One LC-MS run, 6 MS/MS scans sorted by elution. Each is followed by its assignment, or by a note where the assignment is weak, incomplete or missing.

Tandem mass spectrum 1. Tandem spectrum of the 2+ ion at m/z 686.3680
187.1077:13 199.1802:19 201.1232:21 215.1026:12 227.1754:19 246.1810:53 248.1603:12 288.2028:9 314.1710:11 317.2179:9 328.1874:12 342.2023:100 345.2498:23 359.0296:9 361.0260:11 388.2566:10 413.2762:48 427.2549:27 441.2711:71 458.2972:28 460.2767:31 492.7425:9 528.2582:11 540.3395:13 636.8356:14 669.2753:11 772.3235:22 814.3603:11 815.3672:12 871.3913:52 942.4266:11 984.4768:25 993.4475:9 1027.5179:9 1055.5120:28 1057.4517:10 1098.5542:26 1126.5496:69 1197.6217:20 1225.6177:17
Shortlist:
- DAANRDEVIAAVK [99%]
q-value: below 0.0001; From protein: Exopolyphosphatase, putative (CT0099, Q8KG69); Measured neutral mass: 1370.721 Da; Residues the ladder does not order: D1-R5, D6-E7
Labelled peaks:
342.2023	EVI internal
1126.5496	b11
246.1810	y2
871.3913	b8
1055.5120	b10
1098.5542	a11
984.4768	b9
772.3235	b7
1197.6217	a12
1225.6177	b12
528.2582	b5
388.2566	y4
492.7425	b9^2
1027.5179	a10
317.2179	y3

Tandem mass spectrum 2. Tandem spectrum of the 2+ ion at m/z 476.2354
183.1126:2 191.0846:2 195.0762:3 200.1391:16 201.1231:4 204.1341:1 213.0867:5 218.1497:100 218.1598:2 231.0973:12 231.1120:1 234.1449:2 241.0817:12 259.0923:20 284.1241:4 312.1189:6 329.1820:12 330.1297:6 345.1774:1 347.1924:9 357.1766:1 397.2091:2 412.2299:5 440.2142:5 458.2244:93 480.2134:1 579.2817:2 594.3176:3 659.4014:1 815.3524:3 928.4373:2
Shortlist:
- M(+15.99)AAWLESK [60%]
- other [40%]
Measured neutral mass: 950.456 Da
Labelled peaks:
234.1449	y2
191.0846	a2
345.1774	y3-18

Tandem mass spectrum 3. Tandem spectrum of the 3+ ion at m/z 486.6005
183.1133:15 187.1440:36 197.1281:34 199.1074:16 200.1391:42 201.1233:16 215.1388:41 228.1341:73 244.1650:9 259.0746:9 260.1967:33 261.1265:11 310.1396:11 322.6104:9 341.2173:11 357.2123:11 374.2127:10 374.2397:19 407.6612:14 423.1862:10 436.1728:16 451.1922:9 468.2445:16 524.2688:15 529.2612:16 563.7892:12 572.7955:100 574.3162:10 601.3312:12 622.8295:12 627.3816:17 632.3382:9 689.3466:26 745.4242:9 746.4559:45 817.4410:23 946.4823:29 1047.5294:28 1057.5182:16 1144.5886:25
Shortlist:
- LTVPTEKDAENLK [99%]
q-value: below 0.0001; From protein: 4-hydroxy-3-methylbut-2-en-1-yl diphosphate synthase (flavodoxin) (ispG, Q8KG23); Measured neutral mass: 1456.780 Da; Residues the ladder does not order: L1-T2, A9-E10, L12-K13
Labelled peaks:
572.7955	y10^2
228.1341	NL internal
200.1391	NL-28 internal
215.1388	b2
187.1440	a2
197.1281	b2-18
260.1967	y2
946.4823	y8
1047.5294	y9
689.3466	y6
1144.5886	y10
817.4410	y7
374.2397	y3
199.1074	PT internal
201.1233	TV internal
524.2688	y9^2
183.1133	TV-18 internal
563.7892	y10-18^2
357.2123	y3-17
574.3162	y5

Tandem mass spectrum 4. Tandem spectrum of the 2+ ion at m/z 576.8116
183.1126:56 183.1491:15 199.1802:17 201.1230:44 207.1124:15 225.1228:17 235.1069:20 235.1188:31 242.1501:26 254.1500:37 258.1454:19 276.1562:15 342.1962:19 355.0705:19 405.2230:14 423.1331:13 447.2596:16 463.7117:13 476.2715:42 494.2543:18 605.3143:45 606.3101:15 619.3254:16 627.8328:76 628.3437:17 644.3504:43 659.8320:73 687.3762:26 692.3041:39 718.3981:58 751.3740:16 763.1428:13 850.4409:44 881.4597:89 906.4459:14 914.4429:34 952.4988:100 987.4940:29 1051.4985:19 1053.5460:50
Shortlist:
- VTAYIESLEK [99%]
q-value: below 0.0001; From protein: Valine--tRNA ligase (valS, Q8KC74); Measured neutral mass: 1151.609 Da; Residues the ladder does not order: S7-L8, E9-K10
Labelled peaks:
952.4988	y8
881.4597	y7
718.3981	y6
183.1126	b2-18
1053.5460	y9
605.3143	y5
201.1230	b2
476.2715	y4
254.1500	b3-18
235.1069	AY internal
258.1454	y2-18
276.1562	y2
207.1124	AY-28 internal

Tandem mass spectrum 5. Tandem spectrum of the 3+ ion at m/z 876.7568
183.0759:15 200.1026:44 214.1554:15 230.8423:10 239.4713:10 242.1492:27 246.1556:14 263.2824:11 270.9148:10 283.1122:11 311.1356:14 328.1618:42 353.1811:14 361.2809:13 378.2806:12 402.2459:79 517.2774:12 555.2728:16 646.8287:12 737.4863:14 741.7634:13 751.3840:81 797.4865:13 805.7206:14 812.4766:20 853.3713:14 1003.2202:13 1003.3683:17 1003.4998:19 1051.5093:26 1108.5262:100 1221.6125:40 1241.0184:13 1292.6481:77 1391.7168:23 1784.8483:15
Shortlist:
- AQQLQDTAAM(+15.99)YVALGGGWPHDGVAR [90%]
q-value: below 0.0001; From protein: ABC-type export system, outer membrane channel protein (CT0554, Q8KEX8); Measured neutral mass: 2627.249 Da; Residues the ladder does not order: A1-Q2, L4-Y11, G16-W18, P19-H20, G22-V23, A24-R25
Labelled peaks:
1108.5262	y11
751.3840	y7
402.2459	y4
1292.6481	y13
200.1026	b2
328.1618	b3
1221.6125	y12
242.1492	QL internal
1051.5093	y10
1391.7168	y14
183.0759	b2-17
214.1554	QL-28 internal
311.1356	b3-17
246.1556	y2
646.8287	y13^2
517.2774	y5

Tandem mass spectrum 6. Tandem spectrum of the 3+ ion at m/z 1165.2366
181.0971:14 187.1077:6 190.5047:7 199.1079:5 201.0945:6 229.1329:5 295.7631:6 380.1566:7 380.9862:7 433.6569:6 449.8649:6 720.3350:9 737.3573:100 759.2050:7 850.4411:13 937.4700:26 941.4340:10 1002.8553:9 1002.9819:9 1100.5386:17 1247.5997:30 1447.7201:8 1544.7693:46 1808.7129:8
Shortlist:
- IGAGVSYVDFPNGGAIDSTQPTVFYSIPFGSSSR [60%]
- other [40%]
Measured neutral mass: 3492.688 Da
Labelled peaks:
737.3573	y7
1544.7693	y14
1247.5997	y11
937.4700	y9
1100.5386	y10
181.0971	PT-18 internal
850.4411	y8
720.3350	y7-17
1447.7201	y13
187.1077	VS internal
199.1079	PT internal

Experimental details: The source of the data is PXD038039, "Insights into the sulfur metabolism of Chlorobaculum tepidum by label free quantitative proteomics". Sampled organism(s): Chlorobaculum tepidum TLS. Sample details: material: whole cell lysate; time: 40 hours post incubation. The sample was digested using trypsin. Fragmentation technique: HCD.